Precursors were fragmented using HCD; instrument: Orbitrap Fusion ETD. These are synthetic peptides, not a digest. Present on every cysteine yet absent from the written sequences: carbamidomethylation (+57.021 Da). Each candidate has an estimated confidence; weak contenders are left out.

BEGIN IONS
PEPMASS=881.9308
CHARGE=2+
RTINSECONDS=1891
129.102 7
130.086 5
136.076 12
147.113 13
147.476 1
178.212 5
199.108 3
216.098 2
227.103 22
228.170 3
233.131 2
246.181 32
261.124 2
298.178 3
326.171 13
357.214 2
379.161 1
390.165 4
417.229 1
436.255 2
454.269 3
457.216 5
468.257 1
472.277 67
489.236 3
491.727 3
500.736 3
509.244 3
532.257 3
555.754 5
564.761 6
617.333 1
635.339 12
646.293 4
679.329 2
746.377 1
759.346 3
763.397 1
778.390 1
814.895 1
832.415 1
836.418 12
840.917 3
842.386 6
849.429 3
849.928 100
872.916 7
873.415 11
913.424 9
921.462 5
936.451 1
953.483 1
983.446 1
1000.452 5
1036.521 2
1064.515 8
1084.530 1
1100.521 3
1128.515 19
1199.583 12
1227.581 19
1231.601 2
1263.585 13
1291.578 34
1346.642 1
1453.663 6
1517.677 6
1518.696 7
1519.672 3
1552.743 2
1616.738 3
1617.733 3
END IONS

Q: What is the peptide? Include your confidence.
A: M[Oxidation]LRDFYASQYPEVK [confident, 99%]

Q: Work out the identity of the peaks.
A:
* 147.113 = y1+
* 246.181 = y2+
* 472.277 = y4+
* 635.339 = y5+
* 763.397 = y6+
* 921.462 = y8+
* 1084.530 = y9+
* 1231.601 = y10+
* 1346.642 = y11+
* 261.124 = b2+
* 417.229 = b3+
* 532.257 = b4+
* 679.329 = b5+
* 842.386 = b6+
* 913.424 = b7+
* 457.216 = b7++
* 1000.452 = b8+
* 500.736 = b8++
* 1128.515 = b9+
* 564.761 = b9++
* 1291.578 = b10+
* 646.293 = b10++
* 1517.677 = b12+
* 759.346 = b12++
* 1616.738 = b13+
* 129.102 = y1-H2O+
* 130.086 = y1-NH3+
* 228.170 = y2-H2O+
* 357.214 = y3-H2O+
* 454.269 = y4-H2O+
* 617.333 = y5-H2O+
* 746.377 = y6-NH3+
* 832.415 = y7-H2O+
* 468.257 = b4-CH4SO+
* 778.390 = b6-CH4SO+
* 849.429 = b7-CH4SO+
* 936.451 = b8-CH4SO+
* 491.727 = b8-H2O++
* 1064.515 = b9-CH4SO+
* 555.754 = b9-H2O++
* 1227.581 = b10-CH4SO+
* 1453.663 = b12-CH4SO+
* 1552.743 = b13-CH4SO+
* 233.131 = a2+
* 1100.521 = a9+
* 1263.585 = a10+
* 849.928 = p-CH4SO++
* 872.916 = p-H2O++
* 873.415 = p-NH3++
* 199.108 = internal-PE-CO
* 216.098 = internal-SQ
* 227.103 = internal-PE
* 326.171 = internal-PEV
* 379.161 = internal-SQY
* 390.165 = internal-YPE
* 489.236 = internal-YPEV
* 136.076 = immonium Y
* 1518.696 = b12+ 13C
* 1617.733 = b13+ 13C

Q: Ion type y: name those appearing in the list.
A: y1, y2, y4, y5, y6, y8, y9, y10 and y11.

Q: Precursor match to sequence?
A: The error is +4.2 ppm relative to the theoretical m/z of 881.9271.

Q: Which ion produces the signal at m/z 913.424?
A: Identity of m/z 913.424: b7+ - the first 7 residues (MLRDFYA), charge 1+.